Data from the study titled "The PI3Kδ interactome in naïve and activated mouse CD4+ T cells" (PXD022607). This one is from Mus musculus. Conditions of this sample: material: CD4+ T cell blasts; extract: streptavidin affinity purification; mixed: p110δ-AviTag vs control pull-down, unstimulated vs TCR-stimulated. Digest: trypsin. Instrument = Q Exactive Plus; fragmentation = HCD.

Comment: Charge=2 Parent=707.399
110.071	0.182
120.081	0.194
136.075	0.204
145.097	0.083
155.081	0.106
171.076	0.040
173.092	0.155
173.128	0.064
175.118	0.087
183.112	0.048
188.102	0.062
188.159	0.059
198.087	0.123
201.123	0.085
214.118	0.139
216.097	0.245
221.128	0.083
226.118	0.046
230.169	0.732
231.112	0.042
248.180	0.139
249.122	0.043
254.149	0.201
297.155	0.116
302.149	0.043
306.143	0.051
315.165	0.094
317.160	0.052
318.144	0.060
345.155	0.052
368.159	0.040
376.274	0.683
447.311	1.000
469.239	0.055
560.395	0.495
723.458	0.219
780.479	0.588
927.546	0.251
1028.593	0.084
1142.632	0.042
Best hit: ATVNTFGYIAK[TMT6plex]
Chance of being right: 99%
Modifications: a TMT 6/10/11-plex tag on K11 | Explained intensity: 89% | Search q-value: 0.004 | Source protein: Splicing factor 3B subunit 1 (Sf3b1, Q99NB9) | Residues: 1076-1086 | Organism: Mus musculus | Residues whose order the peaks leave open: A1-T2
Peak annotations: [(447.311, "y2"), (230.169, "tag ion"), (376.274, "y1"), (780.479, "y5"), (560.395, "y3"), (927.546, "y6"), (216.097, "NT internal"), (723.458, "y4"), (136.075, "Imm-Y"), (254.149, "b3-H2O"), (120.081, "Imm-F"), (173.092, "b2"), (214.118, "VN internal"), (198.087, "NT-H2O internal"), (297.155, "TVN-H2O internal"), (155.081, "b2-H2O"), (315.165, "TVN internal"), (201.123, "TV internal"), (1028.593, "y7"), (221.128, "TF-CO internal"), (145.097, "a2"), (173.128, "TV-CO internal"), (188.102, "NT-CO internal"), (469.239, "b5-H2O"), (306.143, "TFG internal"), (183.112, "TV-H2O internal"), (249.122, "TF internal"), (231.112, "TF-H2O internal"), (1142.632, "y8"), (368.159, "FGY internal")]